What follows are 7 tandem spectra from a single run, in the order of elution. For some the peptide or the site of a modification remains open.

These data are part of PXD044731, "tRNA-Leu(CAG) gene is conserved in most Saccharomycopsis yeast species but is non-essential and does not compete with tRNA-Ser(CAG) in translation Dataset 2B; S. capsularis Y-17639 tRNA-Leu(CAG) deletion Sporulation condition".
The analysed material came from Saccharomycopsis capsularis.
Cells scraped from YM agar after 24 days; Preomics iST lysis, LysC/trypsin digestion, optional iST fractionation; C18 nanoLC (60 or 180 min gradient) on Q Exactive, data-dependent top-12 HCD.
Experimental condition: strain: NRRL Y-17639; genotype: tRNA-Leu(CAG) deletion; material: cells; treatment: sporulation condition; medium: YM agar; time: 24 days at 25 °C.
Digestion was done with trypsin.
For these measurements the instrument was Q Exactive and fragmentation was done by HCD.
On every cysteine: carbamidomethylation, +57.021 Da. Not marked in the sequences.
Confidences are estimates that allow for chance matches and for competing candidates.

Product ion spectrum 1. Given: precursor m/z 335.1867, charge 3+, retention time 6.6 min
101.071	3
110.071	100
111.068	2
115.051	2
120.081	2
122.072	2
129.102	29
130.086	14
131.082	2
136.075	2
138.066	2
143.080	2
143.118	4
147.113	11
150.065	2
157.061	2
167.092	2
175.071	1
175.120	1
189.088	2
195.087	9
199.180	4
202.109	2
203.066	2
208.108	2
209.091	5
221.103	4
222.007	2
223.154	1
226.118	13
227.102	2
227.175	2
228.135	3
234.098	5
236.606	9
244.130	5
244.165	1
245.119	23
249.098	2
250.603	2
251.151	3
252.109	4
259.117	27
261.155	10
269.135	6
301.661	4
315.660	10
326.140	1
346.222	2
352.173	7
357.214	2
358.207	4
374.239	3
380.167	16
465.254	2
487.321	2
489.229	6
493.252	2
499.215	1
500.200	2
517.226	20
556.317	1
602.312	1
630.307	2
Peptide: DKSADLLNK
Probability correct: 0.70
Measured neutral mass: 1002.538 Da
What each peak is:
147.113: y1
261.155: y2
131.082: y2^2+
374.239: y3
487.321: y4
244.165: y4^2+
244.130: b2
517.226: b5
259.117: b5^2+
630.307: b6
315.660: b6^2+
129.102: y1-H2O
130.086: y1-NH3
357.214: y3-NH3
226.118: b2-H2O
227.102: b2-NH3
499.215: b5-H2O
500.200: b5-NH3
250.603: b5-NH3^2+
489.229: a5
602.312: a6

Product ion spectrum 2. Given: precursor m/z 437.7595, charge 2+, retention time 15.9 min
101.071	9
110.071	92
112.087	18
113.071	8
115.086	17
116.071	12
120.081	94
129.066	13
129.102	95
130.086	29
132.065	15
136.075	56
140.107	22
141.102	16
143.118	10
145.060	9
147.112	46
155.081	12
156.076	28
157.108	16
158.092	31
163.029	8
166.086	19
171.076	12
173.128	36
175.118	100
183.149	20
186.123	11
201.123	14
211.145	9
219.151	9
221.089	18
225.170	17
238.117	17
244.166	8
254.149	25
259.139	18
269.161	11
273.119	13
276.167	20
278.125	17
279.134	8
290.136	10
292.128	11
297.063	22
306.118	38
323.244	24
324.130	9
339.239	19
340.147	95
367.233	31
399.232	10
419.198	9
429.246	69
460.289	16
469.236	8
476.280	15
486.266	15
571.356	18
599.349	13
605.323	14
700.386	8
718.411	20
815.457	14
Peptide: RLESITR
Probability correct: 0.99
Bonds covered: 6 of 6
Protein: ATP-binding cassette glutathione S-conjugate transporter (DASC09_013370, A0AAV5QHA9)
Measured neutral mass: 873.504 Da
What each peak is:
175.118: y1
276.167: y2
476.280: y4
605.323: y5
718.411: y6
399.232: b3
486.266: b4
599.349: b5
700.386: b6
157.108: y1-H2O
158.092: y1-NH3
259.139: y2-NH3
469.236: b4-NH3
571.356: a5
429.246: prec-NH3^2+
112.087: immonium R-NH3

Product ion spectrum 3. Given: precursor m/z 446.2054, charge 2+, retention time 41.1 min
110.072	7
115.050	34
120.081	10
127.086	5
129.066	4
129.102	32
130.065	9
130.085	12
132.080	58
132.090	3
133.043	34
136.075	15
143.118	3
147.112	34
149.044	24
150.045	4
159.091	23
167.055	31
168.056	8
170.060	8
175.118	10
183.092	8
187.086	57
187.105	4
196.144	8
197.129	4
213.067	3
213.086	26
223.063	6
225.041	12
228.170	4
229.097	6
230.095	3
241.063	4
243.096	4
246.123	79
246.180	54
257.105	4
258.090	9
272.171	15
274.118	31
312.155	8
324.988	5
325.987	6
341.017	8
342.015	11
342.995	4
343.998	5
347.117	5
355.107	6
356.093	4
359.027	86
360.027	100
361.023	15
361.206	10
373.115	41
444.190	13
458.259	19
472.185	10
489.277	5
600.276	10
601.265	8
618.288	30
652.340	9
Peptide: SWCPDVK
Probability correct: 0.85
Bonds covered: 5 of 6
Protein: Glutathione-disulfide reductase (DASC09_033600, A0AAV5QNZ2)
Measured neutral mass: 890.396 Da
What each peak is:
147.112: y1
246.180: y2
361.206: y3
458.259: y4
618.288: y5
274.118: b2
129.102: y1-H2O
130.085: y1-NH3
228.170: y2-H2O
600.276: y5-H2O
601.265: y5-NH3
246.123: a2
312.155: internal PDV
373.115: internal CPD
472.185: internal CPDV
133.043: immonium C(cam)
159.091: immonium W

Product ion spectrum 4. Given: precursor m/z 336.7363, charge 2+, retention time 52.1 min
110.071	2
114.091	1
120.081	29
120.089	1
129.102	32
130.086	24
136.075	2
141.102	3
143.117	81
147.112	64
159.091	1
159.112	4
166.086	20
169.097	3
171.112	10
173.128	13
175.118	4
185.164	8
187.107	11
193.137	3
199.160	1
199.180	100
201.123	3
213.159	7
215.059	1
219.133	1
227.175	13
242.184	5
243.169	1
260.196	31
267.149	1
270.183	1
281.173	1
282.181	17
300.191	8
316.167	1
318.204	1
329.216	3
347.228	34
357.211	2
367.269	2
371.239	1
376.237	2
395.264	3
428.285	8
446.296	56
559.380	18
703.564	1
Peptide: not identified
Measured neutral mass: 671.458 Da

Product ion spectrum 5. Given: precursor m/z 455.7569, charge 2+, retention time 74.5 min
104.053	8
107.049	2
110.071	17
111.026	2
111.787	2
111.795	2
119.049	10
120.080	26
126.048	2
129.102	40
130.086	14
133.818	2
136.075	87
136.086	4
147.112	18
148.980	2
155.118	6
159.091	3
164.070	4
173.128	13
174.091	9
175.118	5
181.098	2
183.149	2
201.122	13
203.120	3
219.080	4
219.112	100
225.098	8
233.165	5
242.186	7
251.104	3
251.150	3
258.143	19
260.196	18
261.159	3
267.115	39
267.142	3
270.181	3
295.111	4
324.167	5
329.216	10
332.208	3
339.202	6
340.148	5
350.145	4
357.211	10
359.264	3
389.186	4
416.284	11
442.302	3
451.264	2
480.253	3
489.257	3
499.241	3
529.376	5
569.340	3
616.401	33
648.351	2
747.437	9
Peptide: FM(+15.99)SIGVIK
Probability correct: 0.95
Bonds covered: 5 of 7
Protein: Tetratricopeptide repeat-containing protein (DASC09_062630, A0AAV5QWK6)
Measured neutral mass: 909.499 Da
What each peak is:
147.112: y1
260.196: y2
359.264: y3
416.284: y4
616.401: y6
295.111: b2
129.102: y1-H2O
130.086: y1-NH3
242.186: y2-H2O
267.115: a2
258.143: internal SIG
270.181: internal IGV
357.211: internal SIGV
104.053: immonium M
120.080: immonium F

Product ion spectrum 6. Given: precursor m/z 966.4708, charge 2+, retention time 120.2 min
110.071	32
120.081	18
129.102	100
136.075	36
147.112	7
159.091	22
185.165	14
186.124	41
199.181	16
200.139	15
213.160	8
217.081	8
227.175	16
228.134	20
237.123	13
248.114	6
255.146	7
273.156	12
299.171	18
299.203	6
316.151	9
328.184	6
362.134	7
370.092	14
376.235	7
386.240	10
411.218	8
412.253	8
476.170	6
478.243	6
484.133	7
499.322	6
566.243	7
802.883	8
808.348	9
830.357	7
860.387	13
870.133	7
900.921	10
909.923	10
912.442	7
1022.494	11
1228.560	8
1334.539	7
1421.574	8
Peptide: no confident match
Measured neutral mass: 1930.927 Da

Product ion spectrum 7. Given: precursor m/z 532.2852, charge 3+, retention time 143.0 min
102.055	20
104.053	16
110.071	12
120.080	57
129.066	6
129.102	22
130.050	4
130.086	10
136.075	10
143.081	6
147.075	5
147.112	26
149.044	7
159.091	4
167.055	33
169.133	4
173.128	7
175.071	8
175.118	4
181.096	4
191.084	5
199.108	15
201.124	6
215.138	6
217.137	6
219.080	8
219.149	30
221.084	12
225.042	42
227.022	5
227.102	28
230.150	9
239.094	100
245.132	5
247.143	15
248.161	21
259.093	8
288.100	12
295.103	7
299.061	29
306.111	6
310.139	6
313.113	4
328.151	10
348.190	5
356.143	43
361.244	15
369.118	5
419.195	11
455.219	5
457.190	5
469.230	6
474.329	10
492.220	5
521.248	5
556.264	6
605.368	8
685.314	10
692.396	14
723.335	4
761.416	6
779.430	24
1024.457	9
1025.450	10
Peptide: unidentified
Measured neutral mass: 1593.834 Da